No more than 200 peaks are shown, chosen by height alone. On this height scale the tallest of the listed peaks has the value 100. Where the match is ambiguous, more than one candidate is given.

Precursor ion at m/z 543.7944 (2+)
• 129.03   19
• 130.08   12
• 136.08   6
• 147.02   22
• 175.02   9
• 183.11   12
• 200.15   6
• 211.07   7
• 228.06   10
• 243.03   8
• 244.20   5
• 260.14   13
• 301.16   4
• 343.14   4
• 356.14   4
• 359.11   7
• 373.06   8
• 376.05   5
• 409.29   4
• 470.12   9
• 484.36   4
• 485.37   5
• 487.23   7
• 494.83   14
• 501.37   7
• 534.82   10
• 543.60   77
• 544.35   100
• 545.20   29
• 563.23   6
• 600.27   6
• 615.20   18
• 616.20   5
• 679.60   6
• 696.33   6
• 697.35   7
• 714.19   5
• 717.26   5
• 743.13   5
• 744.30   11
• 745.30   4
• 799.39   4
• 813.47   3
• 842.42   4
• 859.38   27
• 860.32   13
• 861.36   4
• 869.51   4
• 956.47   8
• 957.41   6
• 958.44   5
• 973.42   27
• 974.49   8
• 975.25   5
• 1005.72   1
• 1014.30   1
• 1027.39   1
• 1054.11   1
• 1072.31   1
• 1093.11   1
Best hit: LNDENQLLK
Posterior probability: 99%
Chemical formula: C46H79N13O17
Theoretical neutral mass: 1085.5717 Da
Precursor error: +2.4 ppm
Intensity explained: 37%
Bonds covered: 8 of 8
Fragment assignments: 129.03 (y1-H2O); 147.02 (y1); 200.15 (a2); 211.07 (b2-NH3); 228.06 (b2); 260.14 (y2); 343.14 (b3); 356.14 (y3-NH3); 373.06 (y3 or y6^2); 487.23 (y8^2); 501.37 (y4); 534.82 (p-H2O^2); 615.20 (y5); 616.20 (y5 isotope); 714.19 (b6); 744.30 (y6); 745.30 (y6 isotope); 859.38 (y7); 860.32 (y7 isotope); 973.42 (y8); 974.49 (y8 isotope)

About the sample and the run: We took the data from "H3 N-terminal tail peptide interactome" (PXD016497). This sample is of Xenopus laevis origin. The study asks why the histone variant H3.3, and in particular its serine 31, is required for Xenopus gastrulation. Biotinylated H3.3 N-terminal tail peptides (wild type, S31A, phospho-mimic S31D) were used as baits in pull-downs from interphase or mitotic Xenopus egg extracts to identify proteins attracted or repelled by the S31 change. Streptavidin beads carrying biotinylated H3.3 tail peptides incubated with interphase or mitotic egg extracts, washed, on-bead trypsin/LysC digestion, C18 StageTip desalting; RSLCnano nanoLC coupled to an Orbitrap Fusion Tribrid; Sequest HF search (Proteome Discoverer). The sample: material: egg extract; extract: biotinylated H3.3 N-terminal tail peptide pull-down, streptavidin beads. The proteins underwent trypsin digestion. The data were collected using HCD fragmentation. MS2 resolution: low (0.5 m/z tolerance).